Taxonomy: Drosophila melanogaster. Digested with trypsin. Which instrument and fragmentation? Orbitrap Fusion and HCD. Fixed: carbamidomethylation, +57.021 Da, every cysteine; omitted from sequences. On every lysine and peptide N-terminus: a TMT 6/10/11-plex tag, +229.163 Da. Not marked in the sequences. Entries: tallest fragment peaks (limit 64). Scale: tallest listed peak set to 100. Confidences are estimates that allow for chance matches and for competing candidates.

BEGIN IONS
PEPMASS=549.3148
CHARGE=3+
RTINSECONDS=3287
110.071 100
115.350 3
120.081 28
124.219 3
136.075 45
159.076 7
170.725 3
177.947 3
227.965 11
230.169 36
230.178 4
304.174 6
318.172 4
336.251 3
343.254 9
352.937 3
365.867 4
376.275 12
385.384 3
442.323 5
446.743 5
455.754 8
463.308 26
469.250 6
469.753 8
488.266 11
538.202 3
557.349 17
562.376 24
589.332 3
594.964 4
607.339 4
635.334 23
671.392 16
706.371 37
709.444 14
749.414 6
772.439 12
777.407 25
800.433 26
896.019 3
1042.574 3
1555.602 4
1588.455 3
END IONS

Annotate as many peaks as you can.
* 376.275 = y1 +K
* 463.308 = y2 +S
* 562.376 = y3 +V
* 709.444 = y4 +F
* 343.254 = b1 +I
* 442.323 = b2 +V
* 557.349 = b3 +D
* 671.392 = b4 +N
* 800.433 = b5 +E
* 469.250 = b6++ +H
* 772.439 = a5
* 110.071 = Imm-H
* 120.081 = Imm-F
* 230.169 = cleaved tag

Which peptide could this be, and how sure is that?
{"IVDNEHFVSK": "99%"}